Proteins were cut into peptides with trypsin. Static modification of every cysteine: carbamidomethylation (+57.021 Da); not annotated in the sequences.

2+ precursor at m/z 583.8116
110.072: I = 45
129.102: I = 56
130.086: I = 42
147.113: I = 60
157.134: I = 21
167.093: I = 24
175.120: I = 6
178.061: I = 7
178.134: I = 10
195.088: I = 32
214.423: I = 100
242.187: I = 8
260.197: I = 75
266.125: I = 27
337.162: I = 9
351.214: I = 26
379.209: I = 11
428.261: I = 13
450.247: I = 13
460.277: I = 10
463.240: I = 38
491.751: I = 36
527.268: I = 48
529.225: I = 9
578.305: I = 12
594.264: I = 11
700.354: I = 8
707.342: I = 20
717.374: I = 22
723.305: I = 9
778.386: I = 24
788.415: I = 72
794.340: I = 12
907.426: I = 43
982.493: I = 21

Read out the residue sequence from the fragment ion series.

The 2+ precursor ion, m/z 583.8116, has neutral mass 1165.609 Da.

Take water plus a proton (19.018) as the start and read the y series from the C-terminus:
y1 147.113: +128.095 = K
y2 260.197: +113.084 = L/I
y4 460.277: +200.080 = a gap consistent with A + E
y6 717.374: +257.097 = a gap consistent with A + W, or C(+57.02) + P, or E + Q
y7 788.415: +71.041 = A
y9 982.493: +194.078 = a gap consistent with G + H
Beyond the last y ion, up to the whole peptide (MH+): 184.12 = a gap consistent with A + L/I

In the b series, reading runs from the N-terminus and begins at a proton (1.007):
b 379.209: +378.202 = unidentified residues
b 450.247: +71.038 = A
b 578.305: +128.058 = Q
b 707.342: +129.037 = E
b 778.386: +71.044 = A
b 907.426: +129.040 = E
Last b -> MH+ - H2O (whole peptide): 241.18 = a gap consistent with K + L/I

Putting the steps together: [gap 184.12][gap 194.078]AQEAELK. This is not a full sequence. I and L are not distinguished.

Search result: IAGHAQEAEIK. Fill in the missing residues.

184.12 = IA (calculated 184.121)
194.078 = GH (calculated 194.080)
Peptide mass: 1165.609 Da (calculated).

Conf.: 99%
Ion assignments: imm H = 110.072, y1-H2O = 129.102, y1-NH3 = 130.086, y1 = 147.113, a2 = 157.134, int GH-CO = 167.093, int GH = 195.088, y2-H2O = 242.187, y2 = 260.197, int AGH = 266.125, int HAQ = 337.162, a4 = 351.214, b4 = 379.209, b5 = 450.247, y4 = 460.277, y8 2+ = 463.240, y9 2+ = 491.751, y10 2+ = 527.268, b6 = 578.305, y6-NH3 = 700.354, b7 = 707.342, y6 = 717.374, b8 = 778.386, y7 = 788.415, b9 = 907.426, y9 = 982.493